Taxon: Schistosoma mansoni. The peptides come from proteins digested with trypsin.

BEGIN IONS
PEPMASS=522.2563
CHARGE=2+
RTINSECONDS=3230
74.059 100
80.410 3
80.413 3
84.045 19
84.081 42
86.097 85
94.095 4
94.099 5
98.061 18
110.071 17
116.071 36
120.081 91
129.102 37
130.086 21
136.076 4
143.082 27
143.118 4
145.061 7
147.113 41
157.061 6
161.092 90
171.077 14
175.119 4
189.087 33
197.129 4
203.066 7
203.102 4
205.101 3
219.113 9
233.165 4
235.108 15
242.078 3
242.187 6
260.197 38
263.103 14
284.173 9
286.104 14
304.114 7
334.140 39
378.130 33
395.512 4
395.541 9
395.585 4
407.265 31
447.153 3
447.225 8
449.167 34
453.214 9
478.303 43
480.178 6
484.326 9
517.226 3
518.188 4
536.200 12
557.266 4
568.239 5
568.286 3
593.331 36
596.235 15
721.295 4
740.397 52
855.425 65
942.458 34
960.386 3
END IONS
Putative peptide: TSDFDAFLK
ID confidence: 99%
Modified residues: none
Monoisotopic mass: 1042.4971 Da
Precursor mass error: +0.9 ppm
Explained intensity: 79%
Bonds covered: 8 of 8
Species: Schistosoma mansoni
Observed mass: 1042.498 Da
Assignments: a1 (74.059) | imm F (120.081) | a2 (161.092) | imm L/I (86.097) | y7 (855.425) | y6 (740.397) | y4 (478.303) | imm K-NH3 (84.081) | y1 (147.113) | internal FDA (334.140) | y2 (260.197) | y1-H2O (129.102) | y5 (593.331) | internal DFDA (449.167) | y8 (942.458) | b2 (189.087) | internal DFD (378.130) | y3 (407.265) | y1-NH3 (130.086) | internal DF-CO (235.108) | b3-H2O (286.104) | b2-H2O (171.077) | internal DF (263.103) | internal AF (219.113) | internal DAFL (447.225) | internal SD (203.066) | b3 (304.114) | y2-H2O (242.187)